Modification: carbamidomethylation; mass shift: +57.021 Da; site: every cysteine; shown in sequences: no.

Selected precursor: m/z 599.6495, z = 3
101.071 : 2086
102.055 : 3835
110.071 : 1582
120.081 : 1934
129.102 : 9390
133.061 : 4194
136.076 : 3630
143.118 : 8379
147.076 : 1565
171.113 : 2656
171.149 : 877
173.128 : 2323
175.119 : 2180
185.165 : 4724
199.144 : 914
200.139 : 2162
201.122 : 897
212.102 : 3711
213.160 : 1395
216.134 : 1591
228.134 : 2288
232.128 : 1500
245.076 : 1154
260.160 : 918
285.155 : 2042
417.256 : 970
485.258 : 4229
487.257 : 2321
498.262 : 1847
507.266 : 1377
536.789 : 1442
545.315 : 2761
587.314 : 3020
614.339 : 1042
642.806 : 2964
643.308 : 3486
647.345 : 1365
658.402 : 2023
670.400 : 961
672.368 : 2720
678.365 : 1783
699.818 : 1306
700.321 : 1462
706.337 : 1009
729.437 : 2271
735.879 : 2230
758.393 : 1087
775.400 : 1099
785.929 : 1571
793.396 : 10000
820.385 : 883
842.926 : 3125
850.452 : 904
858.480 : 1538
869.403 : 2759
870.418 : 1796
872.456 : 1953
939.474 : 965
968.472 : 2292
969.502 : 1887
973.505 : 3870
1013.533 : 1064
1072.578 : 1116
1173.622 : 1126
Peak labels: {"101.071": "Q immonium", "102.055": "E immonium", "175.119": "y1", "212.102": "b2", "417.256": "y3", "487.257": "y8 2+", "536.789": "y9 2+", "545.315": "y4", "587.314": "y10 2+", "658.402": "y5", "672.368": "y12 2+", "729.437": "y6", "850.452": "y15 2+", "858.480": "y7", "939.474": "b9", "973.505": "y8", "1072.578": "y9", "1173.622": "y10"}
Call: PNLEGLTVDEAIQNKR - probable, 90%
Mods: none
Molecular formula: C76H129N23O27
Calculated mass: 1795.9428 Da
Precursor error: -9.0 ppm
Backbone bonds with an ion: 12 of 15
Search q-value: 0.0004
Measured neutral mass: 1795.927 Da
Specificity: one end was not made by the enzyme
Residues whose order the peaks leave open: L3-E4, G5-L6, N14-K15

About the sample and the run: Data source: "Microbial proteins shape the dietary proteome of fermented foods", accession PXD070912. The proteins had been digested by trypsin. MS/MS on Orbitrap Exploris 480, fragmentation by HCD.